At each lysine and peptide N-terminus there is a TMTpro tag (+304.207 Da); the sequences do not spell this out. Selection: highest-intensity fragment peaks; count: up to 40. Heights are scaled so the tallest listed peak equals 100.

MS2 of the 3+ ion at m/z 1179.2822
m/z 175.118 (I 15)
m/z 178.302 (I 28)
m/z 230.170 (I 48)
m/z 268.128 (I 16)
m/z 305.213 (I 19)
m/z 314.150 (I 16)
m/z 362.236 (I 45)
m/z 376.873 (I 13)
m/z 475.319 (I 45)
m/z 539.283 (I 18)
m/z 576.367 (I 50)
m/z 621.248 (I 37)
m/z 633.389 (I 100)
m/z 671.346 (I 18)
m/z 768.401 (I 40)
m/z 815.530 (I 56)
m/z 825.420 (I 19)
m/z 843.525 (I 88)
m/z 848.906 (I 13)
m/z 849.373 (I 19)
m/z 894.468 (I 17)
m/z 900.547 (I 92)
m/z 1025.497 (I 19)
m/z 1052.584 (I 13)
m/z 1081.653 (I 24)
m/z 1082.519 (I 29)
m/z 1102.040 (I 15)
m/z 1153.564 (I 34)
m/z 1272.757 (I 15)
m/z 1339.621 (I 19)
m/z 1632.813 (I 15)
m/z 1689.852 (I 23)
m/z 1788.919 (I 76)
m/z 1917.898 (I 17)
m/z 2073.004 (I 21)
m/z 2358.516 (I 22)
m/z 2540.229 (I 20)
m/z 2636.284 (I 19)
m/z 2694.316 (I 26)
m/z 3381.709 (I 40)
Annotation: 633.389: b4 | 900.547: b7 | 843.525: b6 | 815.530: a6 | 576.367: b3 | 362.236: b1 | 475.319: b2 | 768.401: y8 | 1153.564: y13 | 1082.519: y12 | 2636.284: y26 | 1025.497: y11 | 305.213: cleaved tag | 1339.621: y15 | 825.420: y9 | 671.346: y7 | 268.128: int(GPP[Oxidation]) | 175.118: y1
Assignment: GLTGPIGPP[Oxidation]GP[Oxidation]AGAP[Oxidation]GDKGEAGP[Oxidation]SGPP[Oxidation]GPTGAR 15%; GLTGPIGP[Oxidation]P[Oxidation]GPAGAP[Oxidation]GDKGEAGP[Oxidation]SGPP[Oxidation]GPTGAR 15%
The doubt is over which residue is modified.

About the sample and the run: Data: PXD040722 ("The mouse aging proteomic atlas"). Species sampled: Mus musculus. Sample details: strain: C57BL/6J; genotype: wild type; mixed in run: ages 6, 15, 24 and 30 months. Enzymatic digestion was performed using trypsin. Instrument used: Orbitrap Fusion Lumos.